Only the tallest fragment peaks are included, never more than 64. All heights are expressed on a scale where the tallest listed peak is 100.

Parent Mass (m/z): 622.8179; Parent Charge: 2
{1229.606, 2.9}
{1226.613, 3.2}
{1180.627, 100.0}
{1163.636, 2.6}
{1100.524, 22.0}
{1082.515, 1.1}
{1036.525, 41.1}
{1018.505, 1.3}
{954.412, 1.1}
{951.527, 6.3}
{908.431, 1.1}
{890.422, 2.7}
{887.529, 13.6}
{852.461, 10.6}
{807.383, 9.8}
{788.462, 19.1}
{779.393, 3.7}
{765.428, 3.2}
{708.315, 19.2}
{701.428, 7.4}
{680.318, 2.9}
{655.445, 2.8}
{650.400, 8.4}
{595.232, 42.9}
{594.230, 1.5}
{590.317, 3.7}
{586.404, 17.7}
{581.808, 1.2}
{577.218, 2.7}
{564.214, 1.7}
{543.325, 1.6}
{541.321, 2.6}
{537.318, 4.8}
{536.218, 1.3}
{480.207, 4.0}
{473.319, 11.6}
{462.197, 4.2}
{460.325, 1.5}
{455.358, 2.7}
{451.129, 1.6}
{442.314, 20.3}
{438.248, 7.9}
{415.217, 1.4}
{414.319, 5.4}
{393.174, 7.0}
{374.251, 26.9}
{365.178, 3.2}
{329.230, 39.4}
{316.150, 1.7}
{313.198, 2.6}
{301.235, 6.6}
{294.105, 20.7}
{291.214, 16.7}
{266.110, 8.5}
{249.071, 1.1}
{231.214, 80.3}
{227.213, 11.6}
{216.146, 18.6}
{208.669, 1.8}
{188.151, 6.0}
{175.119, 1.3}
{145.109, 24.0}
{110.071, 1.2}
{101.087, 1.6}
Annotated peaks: 145.109 = whole tag; 266.110 = a1; 291.214 = y1; 294.105 = b1; 316.150 = internal SDL; 365.178 = a2; 374.251 = y2-CH4SO; 393.174 = b2; 415.217 = internal VSDL; 438.248 = y2; 462.197 = b3-H2O; 473.319 = y3-CH4SO; 480.207 = b3; 537.318 = y3; 577.218 = b4-H2O; 586.404 = y4-CH4SO; 595.232 = b4; 650.400 = y4; 680.318 = a5; 701.428 = y5-CH4SO; 708.315 = b5; 765.428 = y5; 779.393 = a6; 788.462 = y6-CH4SO; 807.383 = b6; 852.461 = y6; 887.529 = y7-CH4SO; 890.422 = b7-CH4SO; 951.527 = y7; 954.412 = b7
Potential peptides: {"(itraq4)-C(mmts)VSDLVM(ox)K(itraq4)": "99%"}
Calculated mass: 1243.6218 Da; Backbone bonds with an ion: 7 of 7; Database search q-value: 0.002; Precursor neutral mass: 1243.621 Da; Termini: one end was not made by the enzyme

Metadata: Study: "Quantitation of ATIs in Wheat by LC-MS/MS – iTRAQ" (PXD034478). The study's record names Triticum aestivum and Triticum turgidum subsp. durum. Conditions of this sample: material: wholemeal flour (grain); extract: total extractable protein (50% 1-propanol, Tris-HCl, DTT), tryptic peptides; itraq mix: control cultivar (114, 116) and ATI-silenced line (115, 117). Protease for the digest: trypsin. Instrument of acquisition: Q Exactive HF.